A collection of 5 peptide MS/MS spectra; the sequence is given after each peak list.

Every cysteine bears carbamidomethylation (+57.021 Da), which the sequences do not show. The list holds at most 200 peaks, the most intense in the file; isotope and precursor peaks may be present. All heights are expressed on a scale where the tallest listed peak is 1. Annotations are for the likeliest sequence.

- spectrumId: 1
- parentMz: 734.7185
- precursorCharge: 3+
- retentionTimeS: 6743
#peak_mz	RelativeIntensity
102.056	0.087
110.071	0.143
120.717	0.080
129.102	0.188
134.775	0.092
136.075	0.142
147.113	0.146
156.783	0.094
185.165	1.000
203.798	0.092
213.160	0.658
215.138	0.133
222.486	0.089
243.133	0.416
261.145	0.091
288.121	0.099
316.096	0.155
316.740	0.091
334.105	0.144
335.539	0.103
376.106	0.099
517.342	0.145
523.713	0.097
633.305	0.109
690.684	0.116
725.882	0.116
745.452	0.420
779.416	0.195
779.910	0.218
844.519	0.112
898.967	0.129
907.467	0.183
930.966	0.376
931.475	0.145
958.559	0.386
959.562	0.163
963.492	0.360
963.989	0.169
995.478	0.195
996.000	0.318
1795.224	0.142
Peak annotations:
- imm E, 102.056
- y1-H2O, 129.102
- y1, 147.113
- a2, 185.165
- b2, 213.160
- LE-CO internal, 215.138
- LE internal, 243.133
- EGM[+15.9949]-H2O internal, 316.096
- EGM[+15.9949] internal, 334.105
- y4, 517.342
- y6, 745.452
- y13++, 779.416
- y7, 844.519
- y16-CH4SO++, 898.967
- y16++, 930.966
- y16++ isotope, 931.475
- y8, 958.559
- y8 isotope, 959.562
- y17-CH4SO++, 963.492
- y17-CH4SO++ isotope, 963.989
- y17++, 995.478
Match: VLEGM[+15.9949]VEENQVNVEVTRIK - 90%

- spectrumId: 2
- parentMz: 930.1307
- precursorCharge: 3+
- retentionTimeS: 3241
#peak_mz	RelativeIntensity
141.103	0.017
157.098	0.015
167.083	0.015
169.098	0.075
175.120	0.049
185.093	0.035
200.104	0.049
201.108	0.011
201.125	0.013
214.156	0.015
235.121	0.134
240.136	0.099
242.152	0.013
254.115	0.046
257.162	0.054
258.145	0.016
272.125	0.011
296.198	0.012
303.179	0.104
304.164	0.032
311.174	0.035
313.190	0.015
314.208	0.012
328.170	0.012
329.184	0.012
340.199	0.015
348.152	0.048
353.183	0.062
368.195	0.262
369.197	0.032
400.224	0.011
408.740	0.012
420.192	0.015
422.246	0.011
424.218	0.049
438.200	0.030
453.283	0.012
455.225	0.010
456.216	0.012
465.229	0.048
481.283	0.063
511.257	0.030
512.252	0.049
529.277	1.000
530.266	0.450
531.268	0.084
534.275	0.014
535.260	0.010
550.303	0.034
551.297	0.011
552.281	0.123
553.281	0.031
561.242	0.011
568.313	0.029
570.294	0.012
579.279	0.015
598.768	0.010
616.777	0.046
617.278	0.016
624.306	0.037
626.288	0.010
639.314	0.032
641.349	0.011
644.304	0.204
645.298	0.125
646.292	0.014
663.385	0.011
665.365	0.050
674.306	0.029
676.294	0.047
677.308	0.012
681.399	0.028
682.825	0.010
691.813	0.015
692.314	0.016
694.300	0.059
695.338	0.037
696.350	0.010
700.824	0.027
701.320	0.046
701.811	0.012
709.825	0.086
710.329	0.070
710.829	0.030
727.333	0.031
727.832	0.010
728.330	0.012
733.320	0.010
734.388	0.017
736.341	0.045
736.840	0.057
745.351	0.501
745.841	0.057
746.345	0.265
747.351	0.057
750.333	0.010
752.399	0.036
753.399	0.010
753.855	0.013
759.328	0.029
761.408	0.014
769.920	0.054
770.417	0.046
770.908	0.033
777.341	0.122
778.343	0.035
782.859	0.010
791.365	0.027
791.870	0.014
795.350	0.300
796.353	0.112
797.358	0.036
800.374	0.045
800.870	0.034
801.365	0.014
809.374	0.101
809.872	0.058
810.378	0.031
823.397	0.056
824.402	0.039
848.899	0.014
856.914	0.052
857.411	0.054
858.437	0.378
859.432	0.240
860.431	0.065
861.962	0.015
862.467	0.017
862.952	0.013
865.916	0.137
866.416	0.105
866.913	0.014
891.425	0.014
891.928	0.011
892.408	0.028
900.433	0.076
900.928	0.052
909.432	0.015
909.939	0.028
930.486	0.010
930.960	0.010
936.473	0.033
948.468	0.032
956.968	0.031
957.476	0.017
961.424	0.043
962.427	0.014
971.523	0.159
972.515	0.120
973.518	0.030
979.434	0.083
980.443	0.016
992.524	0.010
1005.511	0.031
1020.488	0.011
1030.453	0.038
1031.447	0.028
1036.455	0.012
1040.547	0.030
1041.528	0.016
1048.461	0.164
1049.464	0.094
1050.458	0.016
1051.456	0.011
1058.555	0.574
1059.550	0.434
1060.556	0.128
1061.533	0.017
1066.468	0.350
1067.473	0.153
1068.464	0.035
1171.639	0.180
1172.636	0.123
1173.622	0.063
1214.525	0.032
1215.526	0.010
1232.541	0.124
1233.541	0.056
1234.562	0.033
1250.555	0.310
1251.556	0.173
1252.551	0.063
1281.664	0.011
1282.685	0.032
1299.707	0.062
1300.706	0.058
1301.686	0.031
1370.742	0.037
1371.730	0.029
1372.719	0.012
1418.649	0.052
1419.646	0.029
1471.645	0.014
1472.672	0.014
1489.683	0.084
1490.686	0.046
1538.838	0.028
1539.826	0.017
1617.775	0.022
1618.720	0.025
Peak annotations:
- PA-CO internal, 141.103
- PS-CO internal, 157.098
- PS-H2O internal, 167.083
- PA internal, 169.098
- y1, 175.120
- PS internal, 185.093
- AQ internal, 200.104
- AQ internal isotope, 201.108
- IS internal, 201.125
- QI-CO internal, 214.156
- b2, 235.121
- PAA internal, 240.136
- QI internal, 242.152
- PSS-H2O internal, 254.115
- PSS internal, 272.125
- ISL-H2O internal, 296.198
- y2, 303.179
- QIS-H2O internal, 311.174
- AQI internal, 313.190
- ISL internal, 314.208
- PMV internal, 328.170
- QIS internal, 329.184
- b3-H2O, 348.152
- PSPA internal, 353.183
- PAAQ internal, 368.195
- PAAQ internal isotope, 369.197
- AQIS internal, 400.224
- PSPAA internal, 424.218
- b4, 465.229
- PAAQI internal, 481.283
- y4-NH3, 512.252
- y4, 529.277
- PSPAAQ internal, 552.281
- PSPAAQ internal isotope, 553.281
- PAAQIS internal, 568.313
- b5, 579.279
- b12-H2O++, 616.777
- b12-H2O++ isotope, 617.278
- y5-H2O, 626.288
- y11-H2O++, 641.349
- y5, 644.304
- b13++, 674.306
- b6-H2O, 676.294
- b6, 694.300
- b14-H2O++, 700.824
- b14-NH3++, 701.320
- b14++, 709.825
- b14++ isotope, 710.329
- b14++ 2nd isotope, 710.829
- y6-H2O, 727.333
- y6-H2O isotope, 728.330
- b15-H2O++, 736.341
- b15-NH3++, 736.840
- y6, 745.351
- y14-NH3++, 761.408
- y14++, 769.920
- y14++ isotope, 770.417
- b7-H2O, 777.341
- b7-H2O isotope, 778.343
- b7, 795.350
- b7 isotope, 796.353
- b7 2nd isotope, 797.358
- b16-H2O++, 800.374
- b16-H2O++ isotope, 800.870
- b16-H2O++ 2nd isotope, 801.365
- b16++, 809.374
- b16++ isotope, 809.872
- b16++ 2nd isotope, 810.378
- b17-H2O++, 856.914
- b17-H2O++ isotope, 857.411
- y7, 858.437
- y16++, 861.962
- y16++ isotope, 862.467
- b17++, 865.916
- b17++ isotope, 866.416
- b17++ 2nd isotope, 866.913
- b8, 892.408
- b18-H2O++, 900.433
- b18-H2O++ isotope, 900.928
- b18++, 909.432
- b18++ isotope, 909.939
- b19-H2O++, 956.968
- b19-H2O++ isotope, 957.476
- b9-H2O, 961.424
- b9-H2O isotope, 962.427
- y8, 971.523
- b9, 979.434
- b9 isotope, 980.443
- y9-H2O, 1040.547
- y9-NH3, 1041.528
- b10-H2O, 1048.461
- b10-H2O isotope, 1049.464
- y9, 1058.555
- y9 isotope, 1059.550
- y9 2nd isotope, 1060.556
- b10, 1066.468
- b10 isotope, 1067.473
- y10, 1171.639
- y10 isotope, 1172.636
- b12-H2O, 1232.541
- b12-H2O isotope, 1233.541
- b12, 1250.555
- b12 isotope, 1251.556
- b12 2nd isotope, 1252.551
- y11-NH3, 1282.685
- y11, 1299.707
- y11 isotope, 1300.706
- y12, 1370.742
- b14, 1418.649
- b14 isotope, 1419.646
- b15-NH3, 1472.672
- b15, 1489.683
- b15 isotope, 1490.686
- y14, 1538.838
Match: HPMVNDTPSSPSPAAQISLLTDPEQR - 99%

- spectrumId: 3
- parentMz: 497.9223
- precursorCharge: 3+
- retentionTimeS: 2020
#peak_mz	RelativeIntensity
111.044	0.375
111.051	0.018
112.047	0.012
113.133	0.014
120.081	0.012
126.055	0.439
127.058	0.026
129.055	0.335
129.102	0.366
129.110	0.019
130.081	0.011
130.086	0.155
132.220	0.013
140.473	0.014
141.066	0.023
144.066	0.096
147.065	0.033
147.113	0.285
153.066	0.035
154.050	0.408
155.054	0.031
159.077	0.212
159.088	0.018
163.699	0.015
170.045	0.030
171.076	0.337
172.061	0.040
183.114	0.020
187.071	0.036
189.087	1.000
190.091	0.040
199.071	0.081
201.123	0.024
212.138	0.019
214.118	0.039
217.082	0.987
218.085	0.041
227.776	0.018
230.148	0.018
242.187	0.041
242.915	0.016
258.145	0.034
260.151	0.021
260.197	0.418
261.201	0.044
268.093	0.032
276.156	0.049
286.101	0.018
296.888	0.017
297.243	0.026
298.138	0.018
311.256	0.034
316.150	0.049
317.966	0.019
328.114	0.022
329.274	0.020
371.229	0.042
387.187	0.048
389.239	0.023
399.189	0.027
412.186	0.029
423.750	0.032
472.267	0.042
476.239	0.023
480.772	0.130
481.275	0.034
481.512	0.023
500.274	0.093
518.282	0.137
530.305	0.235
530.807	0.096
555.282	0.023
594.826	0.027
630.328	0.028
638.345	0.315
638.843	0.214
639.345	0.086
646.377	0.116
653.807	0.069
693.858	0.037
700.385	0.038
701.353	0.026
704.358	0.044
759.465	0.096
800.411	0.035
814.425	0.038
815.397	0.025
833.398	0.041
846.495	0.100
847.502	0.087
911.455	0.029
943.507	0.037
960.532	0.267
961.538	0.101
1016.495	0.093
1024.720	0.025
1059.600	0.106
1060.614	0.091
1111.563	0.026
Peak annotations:
- y1-H2O, 129.102
- y1-NH3, 130.086
- y1, 147.113
- SL-H2O internal, 183.114
- a2, 189.087
- a2 isotope, 190.091
- b2-H2O, 199.071
- SL internal, 201.123
- VN internal, 214.118
- b2, 217.082
- b2 isotope, 218.085
- KE-CO internal, 230.148
- y2-H2O, 242.187
- KE internal, 258.145
- y2, 260.197
- y2 isotope, 261.201
- b3-H2O, 286.101
- SEV-H2O internal, 298.138
- SEV internal, 316.150
- y3-H2O, 371.229
- KEE internal, 387.187
- y3, 389.239
- y7++, 423.750
- y8++, 480.772
- y8++ isotope, 481.275
- y4-H2O, 500.274
- y4, 518.282
- y9++, 530.305
- y9++ isotope, 530.807
- y10++, 594.826
- y11++, 638.345
- y11++ isotope, 638.843
- y11++ 2nd isotope, 639.345
- y5, 646.377
- y12-H2O++, 693.858
- y6, 759.465
- y7, 846.495
- y7 isotope, 847.502
- y8-NH3, 943.507
- y8, 960.532
- y8 isotope, 961.538
- y9, 1059.600
Match: SESEVNSLKEEIK - 99%

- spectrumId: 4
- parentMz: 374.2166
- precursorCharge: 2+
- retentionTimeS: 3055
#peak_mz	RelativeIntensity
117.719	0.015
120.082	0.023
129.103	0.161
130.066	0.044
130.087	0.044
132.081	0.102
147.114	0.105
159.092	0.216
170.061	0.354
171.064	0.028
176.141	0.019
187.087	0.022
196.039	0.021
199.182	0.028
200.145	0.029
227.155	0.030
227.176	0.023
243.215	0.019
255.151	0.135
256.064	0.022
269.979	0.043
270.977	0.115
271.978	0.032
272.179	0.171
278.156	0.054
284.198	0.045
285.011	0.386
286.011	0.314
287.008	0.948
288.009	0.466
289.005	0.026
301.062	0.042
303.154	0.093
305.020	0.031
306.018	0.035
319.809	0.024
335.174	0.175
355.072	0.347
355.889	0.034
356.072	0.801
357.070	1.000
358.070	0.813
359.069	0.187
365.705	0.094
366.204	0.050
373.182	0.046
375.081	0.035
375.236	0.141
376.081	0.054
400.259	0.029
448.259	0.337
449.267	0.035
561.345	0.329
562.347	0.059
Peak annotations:
- y1-H2O, 129.103
- y1-NH3, 130.087
- y1, 147.114
- imm W, 159.092
- a2, 272.179
- y2, 278.156
- LLG internal, 284.198
- y3, 335.174
- p-NH3++, 365.705
- p-NH3++ isotope, 366.204
- y4, 448.259
- y4 isotope, 449.267
- y5, 561.345
- y5 isotope, 562.347
Match: WLLGMK - 99%

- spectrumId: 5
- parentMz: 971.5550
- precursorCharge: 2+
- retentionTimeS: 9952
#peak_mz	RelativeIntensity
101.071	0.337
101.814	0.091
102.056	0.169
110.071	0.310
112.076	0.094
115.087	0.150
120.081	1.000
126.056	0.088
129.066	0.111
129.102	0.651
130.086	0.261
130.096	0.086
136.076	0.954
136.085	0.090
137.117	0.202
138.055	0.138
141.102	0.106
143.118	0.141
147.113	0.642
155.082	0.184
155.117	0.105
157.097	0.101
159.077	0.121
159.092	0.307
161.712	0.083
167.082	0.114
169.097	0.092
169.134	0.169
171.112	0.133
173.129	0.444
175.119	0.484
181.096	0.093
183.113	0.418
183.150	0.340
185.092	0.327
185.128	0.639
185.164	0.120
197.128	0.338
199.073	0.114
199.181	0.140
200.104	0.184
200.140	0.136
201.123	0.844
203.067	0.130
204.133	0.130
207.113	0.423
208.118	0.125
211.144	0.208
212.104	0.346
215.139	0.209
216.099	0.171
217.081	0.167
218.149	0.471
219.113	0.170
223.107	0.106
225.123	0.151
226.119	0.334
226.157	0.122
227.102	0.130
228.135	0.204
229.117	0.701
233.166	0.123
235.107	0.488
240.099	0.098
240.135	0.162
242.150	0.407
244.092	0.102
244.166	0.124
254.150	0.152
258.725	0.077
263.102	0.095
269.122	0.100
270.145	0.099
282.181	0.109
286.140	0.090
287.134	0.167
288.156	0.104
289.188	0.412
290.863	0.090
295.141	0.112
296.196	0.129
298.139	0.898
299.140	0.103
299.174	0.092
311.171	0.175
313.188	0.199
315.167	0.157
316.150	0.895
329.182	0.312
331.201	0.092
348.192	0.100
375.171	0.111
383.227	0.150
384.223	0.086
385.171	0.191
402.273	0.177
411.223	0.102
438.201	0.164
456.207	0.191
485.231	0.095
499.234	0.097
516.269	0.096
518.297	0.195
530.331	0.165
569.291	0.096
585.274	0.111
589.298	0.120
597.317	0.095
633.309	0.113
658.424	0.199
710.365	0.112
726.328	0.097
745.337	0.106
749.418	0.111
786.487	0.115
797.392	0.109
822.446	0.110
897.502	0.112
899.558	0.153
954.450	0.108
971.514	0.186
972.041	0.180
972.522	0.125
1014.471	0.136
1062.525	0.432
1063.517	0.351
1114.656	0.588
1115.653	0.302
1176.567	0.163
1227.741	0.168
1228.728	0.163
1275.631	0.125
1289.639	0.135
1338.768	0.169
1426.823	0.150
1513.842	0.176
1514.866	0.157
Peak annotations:
- imm Q, 101.071
- y1-H2O, 129.102
- y1-NH3, 130.086
- y1, 147.113
- y2-H2O, 200.140
- a2, 201.123
- y2, 218.149
- b2, 229.117
- SAQ-H2O internal, 269.122
- SAQ internal, 287.134
- a3, 288.156
- y3, 289.188
- b3-H2O, 298.139
- b3-H2O isotope, 299.140
- QLS-H2O internal, 311.171
- AQL internal, 313.188
- b3, 316.150
- QLS internal, 329.182
- QLAA internal, 384.223
- y4, 402.273
- b4-H2O, 411.223
- b5, 516.269
- y5, 530.331
- b6-H2O, 569.291
- y6, 658.424
- y7, 786.487
- y8, 899.558
- y10, 1114.656
- y10 isotope, 1115.653
- y11, 1227.741
- y12-NH3, 1338.768
- y13, 1426.823
- y14, 1513.842
Match: IDSLSAQLSQLQKQLAAK - 99%

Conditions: Taxonomy: Homo sapiens. The sample was digested using trypsin. Which fragmentation method? HCD.